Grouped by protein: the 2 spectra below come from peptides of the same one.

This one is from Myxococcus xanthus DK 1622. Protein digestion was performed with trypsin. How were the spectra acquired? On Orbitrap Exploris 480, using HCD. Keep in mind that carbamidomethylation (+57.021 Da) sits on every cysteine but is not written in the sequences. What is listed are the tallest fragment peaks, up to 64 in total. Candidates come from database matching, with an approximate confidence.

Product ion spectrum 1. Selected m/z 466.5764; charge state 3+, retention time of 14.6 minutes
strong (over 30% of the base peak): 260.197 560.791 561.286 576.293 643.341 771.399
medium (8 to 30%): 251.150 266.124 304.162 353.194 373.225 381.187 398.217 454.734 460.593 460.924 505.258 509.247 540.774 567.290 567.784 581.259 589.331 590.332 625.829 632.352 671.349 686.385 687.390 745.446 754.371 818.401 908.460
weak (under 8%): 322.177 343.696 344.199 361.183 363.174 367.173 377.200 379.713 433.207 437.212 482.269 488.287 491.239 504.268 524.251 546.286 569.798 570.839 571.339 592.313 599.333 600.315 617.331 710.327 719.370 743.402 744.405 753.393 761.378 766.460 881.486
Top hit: FVAATHQPLEER
Match confidence: 99%
Explained peaks:
internal-HQ	266.124
y(2)+	304.162
y(5)++	322.177
internal-THQ	367.173
y(6)-H2O++	377.200
internal-AATH	381.187
y(3)+	433.207
y(7)++	454.734
y(8)++	505.258
y(9)++	540.774
y(4)+	546.286
y(10)-H2O++	567.290
y(10)-NH3++	567.784
y(10)++	576.293
y(11)++	625.829
y(5)+	643.341
y(6)-H2O+	753.393
y(6)-NH3+	754.371
y(6)+	771.399
y(7)+	908.460

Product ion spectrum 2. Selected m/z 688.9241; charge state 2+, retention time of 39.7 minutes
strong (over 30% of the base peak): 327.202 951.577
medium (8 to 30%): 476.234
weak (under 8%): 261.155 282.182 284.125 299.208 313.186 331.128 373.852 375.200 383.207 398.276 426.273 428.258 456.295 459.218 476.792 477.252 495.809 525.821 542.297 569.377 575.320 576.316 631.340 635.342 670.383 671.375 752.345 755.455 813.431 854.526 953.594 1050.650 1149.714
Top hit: LNVVPVWIPALR
Match confidence: 99%
Explained peaks:
internal-IPA	282.182
a(3)+	299.208
internal-NVV	313.186
b(3)+	327.202
internal-PVW	383.207
a(4)+	398.276
b(4)+	426.273
y(4)+	456.295
y(9)++	525.821
y(5)+	569.377
y(6)+	755.455
y(7)+	854.526
y(8)+	951.577
y(9)+	1050.650
y(10)+	1149.714

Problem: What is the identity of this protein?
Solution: Sigma-54 dependent DNA-binding response regulator FrgC (frgC, Q1DD85).

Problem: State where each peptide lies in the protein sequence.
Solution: FVAATHQPLEER (276-287), LNVVPVWIPALR (301-312).

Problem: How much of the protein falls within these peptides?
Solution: 24 of the 466 residues, or 5%.